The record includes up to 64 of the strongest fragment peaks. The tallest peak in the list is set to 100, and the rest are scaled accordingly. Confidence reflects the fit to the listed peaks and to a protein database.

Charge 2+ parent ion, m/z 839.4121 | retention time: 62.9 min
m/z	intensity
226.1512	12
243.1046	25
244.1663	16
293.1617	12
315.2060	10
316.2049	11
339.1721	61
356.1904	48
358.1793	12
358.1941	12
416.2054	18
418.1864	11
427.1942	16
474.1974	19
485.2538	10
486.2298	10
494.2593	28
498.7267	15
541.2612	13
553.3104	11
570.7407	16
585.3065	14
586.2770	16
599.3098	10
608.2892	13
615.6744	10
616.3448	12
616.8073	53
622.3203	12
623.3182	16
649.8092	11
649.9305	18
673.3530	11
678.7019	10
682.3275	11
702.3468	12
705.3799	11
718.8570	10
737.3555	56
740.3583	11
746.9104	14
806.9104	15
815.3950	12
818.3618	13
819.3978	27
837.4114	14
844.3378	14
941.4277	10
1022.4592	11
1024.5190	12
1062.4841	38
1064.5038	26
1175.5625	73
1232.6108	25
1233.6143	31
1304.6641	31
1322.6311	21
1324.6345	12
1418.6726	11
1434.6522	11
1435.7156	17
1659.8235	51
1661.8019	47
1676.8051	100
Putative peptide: QNLFLNEDQFNAPK - 99%
Mods: none; Elemental formula: C75H112N20O24; Intensity explained: 30%; Bond coverage: 7 of 13; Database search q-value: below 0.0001; From protein: Pantetheinase (VNN1, Q58CQ9); Residues: 180-193
Peaks accounted for: b2 (243.1046), y2 (244.1663), y3 (315.2060), b3-NH3 (339.1721), b3 (356.1904), b4-H2O (485.2538), b4-NH3 (486.2298), b5-NH3 (599.3098), b5 (616.3448), y7 (819.3978), y9 (1062.4841), y10 (1175.5625), y11 (1322.6311), y12-NH3 (1418.6726), b12 (1434.6522), y12 (1435.7156)
Probable second peptide in the scan: SLDGAPIDAVDQSLM(ox)K/2 at m/z 838.41, with y4 (494.2593), b6 (541.2612), y5 (622.3203), y11 (1232.6108)

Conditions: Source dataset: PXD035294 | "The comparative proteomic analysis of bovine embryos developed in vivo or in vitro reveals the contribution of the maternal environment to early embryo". Biological source: Bos taurus. Conditions of this sample: material: pool of 4 embryos; time: 8-12 cell stage. The protease here was trypsin. Instrument for these spectra: timsTOF.